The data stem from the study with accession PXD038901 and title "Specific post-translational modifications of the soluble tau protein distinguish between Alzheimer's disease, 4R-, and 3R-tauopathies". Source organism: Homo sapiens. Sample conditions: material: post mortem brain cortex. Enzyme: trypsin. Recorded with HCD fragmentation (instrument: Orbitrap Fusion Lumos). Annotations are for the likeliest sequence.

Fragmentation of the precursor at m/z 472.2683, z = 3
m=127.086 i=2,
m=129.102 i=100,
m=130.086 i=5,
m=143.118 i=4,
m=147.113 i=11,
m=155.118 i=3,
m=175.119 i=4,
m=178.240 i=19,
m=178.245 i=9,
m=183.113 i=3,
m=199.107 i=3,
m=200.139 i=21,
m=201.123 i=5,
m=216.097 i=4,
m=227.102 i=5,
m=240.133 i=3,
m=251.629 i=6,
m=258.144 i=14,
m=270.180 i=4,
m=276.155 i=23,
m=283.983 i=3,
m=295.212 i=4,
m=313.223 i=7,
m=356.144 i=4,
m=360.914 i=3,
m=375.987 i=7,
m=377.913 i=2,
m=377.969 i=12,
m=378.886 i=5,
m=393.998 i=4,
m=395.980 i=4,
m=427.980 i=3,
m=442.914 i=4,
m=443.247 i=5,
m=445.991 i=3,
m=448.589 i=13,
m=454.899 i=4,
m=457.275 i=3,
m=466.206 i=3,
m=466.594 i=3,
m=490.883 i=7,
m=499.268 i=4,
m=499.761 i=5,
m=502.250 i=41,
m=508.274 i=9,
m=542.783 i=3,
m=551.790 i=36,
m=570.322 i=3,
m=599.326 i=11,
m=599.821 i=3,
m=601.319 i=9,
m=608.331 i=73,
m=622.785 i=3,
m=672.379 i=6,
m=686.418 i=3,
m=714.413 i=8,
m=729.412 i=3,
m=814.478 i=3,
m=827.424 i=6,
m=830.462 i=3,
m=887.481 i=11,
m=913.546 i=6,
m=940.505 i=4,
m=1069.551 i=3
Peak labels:
147.113 y1 +K
276.155 y2 +E
502.250 y4 +PE
251.629 y4++
601.319 y5 +V
729.412 y6 +K
830.462 y7 +T
887.481 y8 +G
508.274 y9++ +Q
551.790 y10++ +S
608.331 y11++ +I
672.379 y12++ +K
448.589 y12+++
200.139 b2 +AK
313.223 b3 +I
814.478 b8
913.546 b9 +V
457.275 b9++
570.322 b11++ +PE
129.102 y1-H2O
130.086 y1-NH3
258.144 y2-H2O
499.268 y9-H2O++
499.761 y9-NH3++
542.783 y10-H2O++
599.326 y11-H2O++
599.821 y11-NH3++
183.113 b2-NH3
295.212 b3-H2O
466.594 precursor-NH3+++
199.107 internal-PE-CO
201.123 internal-IS
216.097 internal-SQ
227.102 internal-PE
356.144 internal-PEE
Best hit: AKISQGTKVPEEK
Confidence: 99%
Mods: none | Calculated monoisotopic mass: 1413.7827 Da | Error: +0.2 ppm | Intensity explained: 76% | Cleavages seen: 11 of 12 | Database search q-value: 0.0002 | Source protein: Protein kinase C beta type (PRKCB, P05771) | Protein positions: 308-320 | Precursor neutral mass: 1413.783 Da